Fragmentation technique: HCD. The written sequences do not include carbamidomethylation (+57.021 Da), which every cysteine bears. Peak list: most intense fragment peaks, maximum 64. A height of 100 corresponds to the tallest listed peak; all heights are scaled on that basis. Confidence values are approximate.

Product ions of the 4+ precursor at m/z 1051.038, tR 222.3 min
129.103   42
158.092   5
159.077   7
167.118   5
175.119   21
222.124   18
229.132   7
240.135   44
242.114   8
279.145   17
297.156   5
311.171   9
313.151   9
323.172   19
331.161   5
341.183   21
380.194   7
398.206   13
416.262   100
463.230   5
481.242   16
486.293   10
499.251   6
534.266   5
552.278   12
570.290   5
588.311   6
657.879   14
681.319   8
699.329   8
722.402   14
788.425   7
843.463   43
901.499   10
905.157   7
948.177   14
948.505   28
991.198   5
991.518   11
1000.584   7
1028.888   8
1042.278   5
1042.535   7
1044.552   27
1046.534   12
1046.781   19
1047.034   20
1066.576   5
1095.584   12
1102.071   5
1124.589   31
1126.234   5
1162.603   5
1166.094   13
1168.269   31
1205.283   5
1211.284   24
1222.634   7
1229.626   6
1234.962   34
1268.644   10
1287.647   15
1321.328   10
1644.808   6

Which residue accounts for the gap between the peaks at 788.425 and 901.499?
The match is leucine or isoleucine (L/I): gap 113.074, residue mass 113.084.

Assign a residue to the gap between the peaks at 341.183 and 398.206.
The gap equals 57.023 and corresponds to glycine (G), which has a residue mass of 57.021.

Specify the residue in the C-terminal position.
It is arginine (R).

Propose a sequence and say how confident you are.
[Gln->pyro-Glu]-QKTGTAEMSSILEERILGADTSVDLEETGRVLSIGDGIAR, 0.99

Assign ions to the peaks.
416.262 y4, 240.135 b2, 843.463 y16++, 1234.962 y35+++, 1168.269 y33+++, 1124.589 y32+++, 948.505 y27+++ 13C, 1044.552 y20++, 1211.284 y34+++, 341.183 b3, 175.119 y1, 1047.034 precursor-NH3++++ 13C, 323.172 b3-H2O, 1046.781 precursor-NH3++++, 222.124 b2-H2O, 481.242 b5-H2O, 1287.647 y37+++, 722.402 y14++, 657.879 y13++, 948.177 y27+++, 398.206 b4, 1166.094 y23++, 1095.584 y31+++, 1046.534 precursor-H2O++++, 552.278 b6-H2O, 1321.328 y38+++, 1268.644 y36+++, 901.499 y9, 1028.888 y29+++, 699.329 b7, 681.319 b7-H2O, 1222.634 y24++, 1000.584 y10, 159.077 int TG, 788.425 y8, 229.132 y2-NH3, 905.157 y26+++, 380.194 b4-H2O, 588.311 y6, 499.251 b5, 1644.808 b15, 570.290 b6, 1066.576 y30+++, 158.092 y1-NH3, 331.161 int TGTA, 991.198 y28+++, 1102.071 y21++, 1205.283 b34+++

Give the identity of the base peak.
The ion y4 gives the peak at m/z 416.262; it corresponds to the last 4 residues (GIAR), charge 1+.

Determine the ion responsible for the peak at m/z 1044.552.
Peak at m/z 1044.552, assigned y20++: the last 20 residues (TSVDLEETGRVLSIGDGIAR), charge 2+.